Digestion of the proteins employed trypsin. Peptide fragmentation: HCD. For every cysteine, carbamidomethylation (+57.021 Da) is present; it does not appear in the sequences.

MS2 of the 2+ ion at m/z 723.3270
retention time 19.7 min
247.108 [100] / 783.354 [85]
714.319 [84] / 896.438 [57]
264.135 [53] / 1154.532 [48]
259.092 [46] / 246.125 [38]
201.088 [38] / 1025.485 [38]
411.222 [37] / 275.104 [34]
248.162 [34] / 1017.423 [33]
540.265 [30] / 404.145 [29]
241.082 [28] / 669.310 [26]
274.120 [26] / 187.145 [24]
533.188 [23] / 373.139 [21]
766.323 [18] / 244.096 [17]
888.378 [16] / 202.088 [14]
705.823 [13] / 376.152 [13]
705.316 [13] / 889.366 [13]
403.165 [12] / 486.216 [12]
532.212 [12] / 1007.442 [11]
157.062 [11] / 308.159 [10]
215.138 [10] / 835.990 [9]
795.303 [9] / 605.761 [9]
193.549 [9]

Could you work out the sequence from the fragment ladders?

Converting the precursor at m/z 723.3270 (2+) to neutral mass gives 1444.639 Da.

y fragments, read from the C-terminus, starting with one water and one proton (19.018):
y2 248.162: +229.144 = a gap, perhaps K + T
y3 411.222: +163.060 = Y
y4 540.265: +129.043 = E
y5 669.310: +129.045 = E
y6 783.354: +114.044 = N
y7 896.438: +113.084 = L/I
y8 1025.485: +129.047 = E
y9 1154.532: +129.047 = E
MH+ - last y ion: 291.11 = a gap, perhaps Q + Y

Together the steps give [gap 291.11]EELNEEY[gap 229.144], with each open stretch written as its mass. Any L could be I.

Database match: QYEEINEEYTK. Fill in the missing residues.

QY weighs 291.122, for the gap of 291.11.
TK weighs 229.143, for the gap of 229.144.
The whole peptide comes to 1444.636 Da, against 1444.639 measured.

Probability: 0.99
Assignments: {"241.082": "internal EE-H2O", "248.162": "y2", "259.092": "internal EE", "264.135": "a2", "274.120": "b2-H2O", "275.104": "b2-NH3", "373.139": "internal NEE", "403.165": "b3-H2O", "404.145": "b3-NH3", "411.222": "y3", "532.212": "b4-H2O", "533.188": "b4-NH3", "540.265": "y4", "669.310": "y5", "714.319": "precursor-H2O²⁺", "766.323": "y6-NH3", "783.354": "y6", "888.378": "b7-H2O", "889.366": "b7-NH3", "896.438": "y7", "1017.423": "b8-H2O", "1025.485": "y8", "1154.532": "y9"}